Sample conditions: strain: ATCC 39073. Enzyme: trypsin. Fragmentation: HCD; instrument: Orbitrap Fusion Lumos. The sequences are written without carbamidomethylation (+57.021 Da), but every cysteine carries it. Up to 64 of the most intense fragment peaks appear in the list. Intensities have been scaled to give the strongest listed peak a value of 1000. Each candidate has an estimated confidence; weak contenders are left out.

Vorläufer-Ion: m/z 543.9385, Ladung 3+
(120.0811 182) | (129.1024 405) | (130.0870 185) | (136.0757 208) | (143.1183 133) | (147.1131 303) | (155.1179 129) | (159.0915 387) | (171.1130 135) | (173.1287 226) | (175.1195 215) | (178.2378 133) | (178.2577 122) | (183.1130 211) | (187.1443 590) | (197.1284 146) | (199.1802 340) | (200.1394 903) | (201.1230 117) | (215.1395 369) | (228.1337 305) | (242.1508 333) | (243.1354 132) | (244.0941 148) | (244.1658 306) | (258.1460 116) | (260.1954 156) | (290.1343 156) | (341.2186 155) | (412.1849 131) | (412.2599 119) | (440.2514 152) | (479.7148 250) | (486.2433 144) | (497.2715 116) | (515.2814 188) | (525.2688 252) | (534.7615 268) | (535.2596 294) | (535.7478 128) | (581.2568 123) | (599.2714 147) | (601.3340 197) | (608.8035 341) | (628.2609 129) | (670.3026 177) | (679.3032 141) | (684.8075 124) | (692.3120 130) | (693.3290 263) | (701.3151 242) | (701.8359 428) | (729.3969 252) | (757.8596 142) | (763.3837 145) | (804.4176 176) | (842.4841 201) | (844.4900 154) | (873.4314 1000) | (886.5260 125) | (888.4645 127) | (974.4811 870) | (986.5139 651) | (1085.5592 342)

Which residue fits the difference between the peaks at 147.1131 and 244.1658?
The residue matching the gap of 97.0527 is proline (P), residue mass 97.0528.

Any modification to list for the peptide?
No, nothing to report.

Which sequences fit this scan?
NLWMNELQDNKPK (99%)

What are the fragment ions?
147.1131 y1, 244.1658 y2, 601.3340 y5, 729.3969 y6, 842.4841 y7, 1085.5592 y9, 608.8035 y10++, 701.8359 y11++, 228.1337 b2, 129.1024 y1-H2O, 130.0870 y1-NH3, 534.7615 y9-NH3++, 693.3290 y11-NH3++, 200.1394 a2, 159.0915 W immonium, 535.2596 y9-NH3++ M+1

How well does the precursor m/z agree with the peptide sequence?
Calculated m/z 543.9400 implies an error of -2.7 ppm.

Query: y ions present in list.
y1, y2, y5, y6, y7, y9, y10 and y11.